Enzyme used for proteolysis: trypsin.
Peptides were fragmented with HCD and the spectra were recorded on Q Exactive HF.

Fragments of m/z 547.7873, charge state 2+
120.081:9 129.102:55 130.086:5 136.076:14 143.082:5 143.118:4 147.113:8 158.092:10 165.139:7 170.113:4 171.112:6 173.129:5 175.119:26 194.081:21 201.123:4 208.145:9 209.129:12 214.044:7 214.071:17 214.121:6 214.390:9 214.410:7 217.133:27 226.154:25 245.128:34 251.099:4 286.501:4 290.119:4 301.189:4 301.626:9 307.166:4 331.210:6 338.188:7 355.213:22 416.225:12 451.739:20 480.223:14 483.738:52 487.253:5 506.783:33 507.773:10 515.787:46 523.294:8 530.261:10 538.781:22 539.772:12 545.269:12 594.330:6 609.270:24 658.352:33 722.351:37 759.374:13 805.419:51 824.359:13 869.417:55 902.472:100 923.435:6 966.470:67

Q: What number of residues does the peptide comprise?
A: A total of 9 residues.

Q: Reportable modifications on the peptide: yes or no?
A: Yes, it is modified: oxidation on M6.

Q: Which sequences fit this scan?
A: KPFIEM[Oxidation]TGR
How sure: 0.99

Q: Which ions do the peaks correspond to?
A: 120.081 is imm. F | 158.092 is y1-NH3 | 175.119 is y1 | 208.145 is b2-H2O | 209.129 is b2-NH3 | 226.154 is b2 | 355.213 is b3-H2O | 416.225 is y4-CH4SO | 451.739 is y8-CH4SO(2+) | 480.223 is y4 | 483.738 is y8(2+) | 487.253 is internal PFIE | 515.787 is precursor-CH4SO(2+) | 538.781 is precursor-H2O(2+) | 545.269 is y5-CH4SO | 609.270 is y5 | 658.352 is y6-CH4SO | 722.351 is y6 | 805.419 is y7-CH4SO | 869.417 is y7 | 902.472 is y8-CH4SO | 966.470 is y8

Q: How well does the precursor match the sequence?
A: Calc. m/z 547.7868, error +0.9 ppm.

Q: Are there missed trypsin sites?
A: There are none.

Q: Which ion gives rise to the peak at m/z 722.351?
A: Peak at m/z 722.351, assigned y6: the last 6 residues (IEMTGR), charge 1+.

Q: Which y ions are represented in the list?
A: y1, y4, y5, y6, y7 and y8.